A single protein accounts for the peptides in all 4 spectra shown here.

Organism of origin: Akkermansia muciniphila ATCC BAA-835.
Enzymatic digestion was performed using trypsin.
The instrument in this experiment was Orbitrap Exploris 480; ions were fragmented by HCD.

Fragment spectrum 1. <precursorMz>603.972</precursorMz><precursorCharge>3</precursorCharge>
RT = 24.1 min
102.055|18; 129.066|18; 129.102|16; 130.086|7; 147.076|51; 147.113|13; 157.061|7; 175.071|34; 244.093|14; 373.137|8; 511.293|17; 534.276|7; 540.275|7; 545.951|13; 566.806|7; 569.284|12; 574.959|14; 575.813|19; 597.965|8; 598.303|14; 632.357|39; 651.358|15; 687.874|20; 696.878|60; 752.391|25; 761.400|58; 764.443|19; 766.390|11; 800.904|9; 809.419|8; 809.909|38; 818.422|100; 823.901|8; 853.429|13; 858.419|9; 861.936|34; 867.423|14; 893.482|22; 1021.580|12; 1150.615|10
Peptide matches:
1. SSNEELEKELNRYAK, 99%
Interpreted peaks: imm. E at 102.055 | y1-H2O at 129.102 | y1-NH3 at 130.086 | a2 at 147.076 | y1 at 147.113 | b2-H2O at 157.061 | b2 at 175.071 | internal-NE at 244.093 | internal-NEE at 373.137 | y8(2+) at 511.293 | y13(3+) at 545.951 | y9-H2O(2+) at 566.806 | y14(3+) at 574.959 | y9(2+) at 575.813 | parent-H2O(3+) at 597.965 | parent-H2O(3+)+i at 598.303 | y10(2+) at 632.357 | y5 at 651.358 | y11-H2O(2+) at 687.874 | y11(2+) at 696.878 | y12-H2O(2+) at 752.391 | y12(2+) at 761.400 | y6 at 764.443 | y13-H2O(2+) at 809.419 | y13-NH3(2+) at 809.909 | y13(2+) at 818.422 | y14-NH3(2+) at 853.429 | y14(2+) at 861.936 | y7 at 893.482 | y8 at 1021.580 | y9 at 1150.615

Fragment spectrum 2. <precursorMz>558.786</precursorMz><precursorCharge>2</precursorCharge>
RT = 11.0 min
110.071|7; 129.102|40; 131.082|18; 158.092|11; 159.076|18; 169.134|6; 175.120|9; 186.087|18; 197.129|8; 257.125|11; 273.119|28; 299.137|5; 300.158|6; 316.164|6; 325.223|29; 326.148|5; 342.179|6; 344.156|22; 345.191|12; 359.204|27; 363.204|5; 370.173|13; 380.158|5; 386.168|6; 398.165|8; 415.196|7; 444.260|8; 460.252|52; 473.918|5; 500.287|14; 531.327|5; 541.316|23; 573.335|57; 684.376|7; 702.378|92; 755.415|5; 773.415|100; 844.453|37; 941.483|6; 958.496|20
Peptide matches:
1. SANAAEITPSR, 99%
Interpreted peaks: a2 at 131.082 | y1-NH3 at 158.092 | b2 at 159.076 | y1 at 175.120 | internal-AN at 186.087 | internal-ANA at 257.125 | b3 at 273.119 | a4 at 316.164 | b4-H2O at 326.148 | y3-NH3 at 342.179 | b4 at 344.156 | y3 at 359.204 | internal-NAAE at 386.168 | b5-NH3 at 398.165 | b5 at 415.196 | y4 at 460.252 | y5 at 573.335 | y6 at 702.378 | y7 at 773.415 | y8 at 844.453 | y9 at 958.496

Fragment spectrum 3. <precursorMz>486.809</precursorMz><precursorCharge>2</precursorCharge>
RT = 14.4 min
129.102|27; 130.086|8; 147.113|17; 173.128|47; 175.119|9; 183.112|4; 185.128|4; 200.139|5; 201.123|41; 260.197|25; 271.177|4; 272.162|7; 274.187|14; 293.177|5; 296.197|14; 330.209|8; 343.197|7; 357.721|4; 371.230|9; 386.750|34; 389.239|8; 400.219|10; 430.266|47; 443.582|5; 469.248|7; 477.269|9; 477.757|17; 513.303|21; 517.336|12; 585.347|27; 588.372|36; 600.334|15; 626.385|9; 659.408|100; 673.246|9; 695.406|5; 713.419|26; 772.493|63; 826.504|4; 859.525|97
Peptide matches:
1. ISIAAKEIK, 99%
Interpreted peaks: y1-H2O at 129.102 | y1-NH3 at 130.086 | y1 at 147.113 | a2 at 173.128 | b2-H2O at 183.112 | internal-IA at 185.128 | internal-AK at 200.139 | b2 at 201.123 | y2 at 260.197 | internal-AAK at 271.177 | internal-SIA at 272.162 | b3-H2O at 296.197 | y6(2+) at 330.209 | internal-SIAA at 343.197 | y3-H2O at 371.230 | y7(2+) at 386.750 | y3 at 389.239 | internal-AAKE at 400.219 | y8(2+) at 430.266 | y4 at 517.336 | y5 at 588.372 | y6 at 659.408 | b7-H2O at 695.406 | b7 at 713.419 | y7 at 772.493 | b8 at 826.504 | y8 at 859.525

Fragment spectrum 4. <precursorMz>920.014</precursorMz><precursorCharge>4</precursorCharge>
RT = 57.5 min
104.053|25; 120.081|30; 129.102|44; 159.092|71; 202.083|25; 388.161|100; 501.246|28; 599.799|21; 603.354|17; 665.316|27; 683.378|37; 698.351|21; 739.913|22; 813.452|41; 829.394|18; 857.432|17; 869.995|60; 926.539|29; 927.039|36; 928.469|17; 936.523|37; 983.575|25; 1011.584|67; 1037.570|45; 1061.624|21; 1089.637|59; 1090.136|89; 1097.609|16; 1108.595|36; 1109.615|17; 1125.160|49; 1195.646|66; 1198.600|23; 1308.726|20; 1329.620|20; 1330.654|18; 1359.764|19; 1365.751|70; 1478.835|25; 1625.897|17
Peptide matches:
1. SNWITDNKPAAMVAGVGLLLFLGLSATGYIVNSKR, 90%
Interpreted peaks: imm. M at 104.053 | imm. F at 120.081 | imm. W at 159.092 | b2 at 202.083 | b3 at 388.161 | b4 at 501.246 | b11(2+) at 599.799 | y5 at 603.354 | b12(2+) at 665.316 | y13(2+) at 683.378 | y14(2+) at 739.913 | y15(2+) at 813.452 | y16(2+) at 869.995 | y17(2+) at 926.539 | y17(2+)+i at 927.039 | y8 at 936.523 | y19(2+) at 1011.584 | y9 at 1037.570 | y21(2+) at 1089.637 | y21(2+)+i at 1090.136 | y10 at 1108.595 | y22(2+) at 1125.160 | y11 at 1195.646 | b11 at 1198.600 | y12 at 1308.726 | b12 at 1329.620 | y27(2+) at 1359.764 | y13 at 1365.751 | y14 at 1478.835 | y15 at 1625.897

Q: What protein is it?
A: Uncharacterized protein (Amuc_1100, B2UR41).

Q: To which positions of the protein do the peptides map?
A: SNWITDNKPAAMVAGVGLLLFLGLSATGYIVNSKR (2-36), ISIAAKEIK (43-51), SANAAEITPSR (52-62), SSNEELEKELNRYAK (63-77).

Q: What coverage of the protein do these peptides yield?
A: Of 317 residues, they cover 70 (22%).